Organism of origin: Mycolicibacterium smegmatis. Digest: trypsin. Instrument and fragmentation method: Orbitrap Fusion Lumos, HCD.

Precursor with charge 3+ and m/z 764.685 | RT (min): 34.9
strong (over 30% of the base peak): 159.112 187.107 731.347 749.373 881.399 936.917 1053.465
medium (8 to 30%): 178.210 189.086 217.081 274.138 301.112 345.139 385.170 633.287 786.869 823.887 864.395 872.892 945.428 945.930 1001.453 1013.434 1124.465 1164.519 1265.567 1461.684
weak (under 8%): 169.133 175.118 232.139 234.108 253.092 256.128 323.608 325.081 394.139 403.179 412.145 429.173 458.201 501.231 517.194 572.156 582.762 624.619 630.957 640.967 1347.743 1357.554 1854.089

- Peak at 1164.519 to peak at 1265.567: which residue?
  Here the gap is 101.048, a match for threonine (T) with its residue mass of 101.048.

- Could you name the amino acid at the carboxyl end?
  Arginine, i.e. R.

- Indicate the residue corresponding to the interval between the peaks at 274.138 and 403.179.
  The interval measures 129.041 and matches glutamate (E), residue mass 129.043.

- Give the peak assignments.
  175.118 -> y(1), 232.139 -> y(2), 749.373 -> y(6), 864.395 -> y(7), 1001.453 -> y(8), 501.231 -> y(8)^2, 1164.519 -> y(9), 582.762 -> y(9)^2, 1265.567 -> y(10), 633.287 -> y(10)^2, 1461.684 -> y(12), 731.347 -> y(12)^2, 823.887 -> y(14)^2, 881.399 -> y(15)^2, 945.428 -> y(16)^2, 1053.465 -> y(18)^2, 187.107 -> b(2), 274.138 -> b(3), 403.179 -> b(4), 786.869 -> y(13)-NH3^2, 872.892 -> y(15)-NH3^2, 936.917 -> y(16)-NH3^2, 256.128 -> b(3)-H2O, 385.170 -> b(4)-H2O, 159.112 -> a(2), 189.086 -> internal-SE-CO, 217.081 -> internal-SE, 253.092 -> internal-HD, 301.112 -> internal-QN[Deamidated]G, 345.139 -> internal-SEQ, 429.173 -> internal-QN[Deamidated]GQ, 945.930 -> y(16)^2+i

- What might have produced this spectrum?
  SVSEQN[Deamidated]GQPVTYHDPC[Carbamidomethyl]FLGR
Est. probability: 0.99

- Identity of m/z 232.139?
  Assignment for m/z 232.139: y(2), i.e. the last 2 residues (GR), charge 1+.